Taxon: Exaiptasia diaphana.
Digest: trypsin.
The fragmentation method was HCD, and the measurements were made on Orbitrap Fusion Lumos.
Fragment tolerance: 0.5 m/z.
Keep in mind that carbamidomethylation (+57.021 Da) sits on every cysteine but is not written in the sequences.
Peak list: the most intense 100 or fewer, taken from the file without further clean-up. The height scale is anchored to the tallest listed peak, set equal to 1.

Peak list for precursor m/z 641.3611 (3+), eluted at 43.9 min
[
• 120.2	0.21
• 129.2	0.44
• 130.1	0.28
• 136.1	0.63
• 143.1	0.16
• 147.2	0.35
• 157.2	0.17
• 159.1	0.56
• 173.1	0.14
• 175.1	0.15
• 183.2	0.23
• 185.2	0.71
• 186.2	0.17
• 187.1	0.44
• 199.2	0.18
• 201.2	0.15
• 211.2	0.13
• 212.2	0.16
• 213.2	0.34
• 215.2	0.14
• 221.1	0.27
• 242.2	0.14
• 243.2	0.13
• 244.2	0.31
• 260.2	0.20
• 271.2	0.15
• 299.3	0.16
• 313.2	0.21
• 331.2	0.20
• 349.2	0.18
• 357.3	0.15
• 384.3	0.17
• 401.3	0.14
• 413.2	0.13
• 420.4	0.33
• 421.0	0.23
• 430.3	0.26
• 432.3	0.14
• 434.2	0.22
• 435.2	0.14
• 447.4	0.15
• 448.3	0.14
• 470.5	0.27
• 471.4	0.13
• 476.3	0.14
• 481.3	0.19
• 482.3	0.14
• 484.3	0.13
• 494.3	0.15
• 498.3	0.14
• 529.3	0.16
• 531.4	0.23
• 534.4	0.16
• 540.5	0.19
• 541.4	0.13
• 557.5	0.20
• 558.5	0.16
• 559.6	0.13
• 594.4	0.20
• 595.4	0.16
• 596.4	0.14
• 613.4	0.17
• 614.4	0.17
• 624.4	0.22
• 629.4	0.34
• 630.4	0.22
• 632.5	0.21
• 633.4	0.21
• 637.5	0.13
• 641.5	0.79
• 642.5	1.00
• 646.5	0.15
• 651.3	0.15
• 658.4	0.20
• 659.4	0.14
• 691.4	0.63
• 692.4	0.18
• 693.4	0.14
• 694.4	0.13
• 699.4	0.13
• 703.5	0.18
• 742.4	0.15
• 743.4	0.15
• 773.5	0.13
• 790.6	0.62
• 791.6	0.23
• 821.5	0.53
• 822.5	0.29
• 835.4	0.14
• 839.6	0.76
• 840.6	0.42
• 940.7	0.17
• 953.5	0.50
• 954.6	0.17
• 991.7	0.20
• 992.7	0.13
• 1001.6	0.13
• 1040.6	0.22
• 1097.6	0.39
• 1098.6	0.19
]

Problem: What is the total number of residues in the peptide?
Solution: 19 residues long.

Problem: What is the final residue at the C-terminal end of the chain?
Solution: It is lysine (K).

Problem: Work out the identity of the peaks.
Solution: 147.2 -> y1, 430.3 -> y4, 629.4 -> y6, 742.4 -> y7, 839.6 -> y8, 420.4 -> y8^2, 940.7 -> y9, 213.2 -> b2, 613.4 -> b6, 129.2 -> y1-H2O, 821.5 -> y8-H2O, 481.3 -> b5-H2O, 185.2 -> a2, 822.5 -> y8-H2O+i, 840.6 -> y8+i

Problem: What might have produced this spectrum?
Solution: VITGQNPNSATPIAQAIVK
Confidence in the match: 98%
Runners-up: nothing close

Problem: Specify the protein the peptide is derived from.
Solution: DJ-1/PfpI domain-containing protein (A0A913XRD9), residues 206 to 224.

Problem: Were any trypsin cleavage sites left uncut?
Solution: There are none.

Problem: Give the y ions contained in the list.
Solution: y1, y4, y6, y7, y8 and y9.

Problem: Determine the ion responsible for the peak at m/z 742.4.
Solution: m/z 742.4 is labelled y7, which refers to the last 7 residues (IAQAIVK), charge 1+.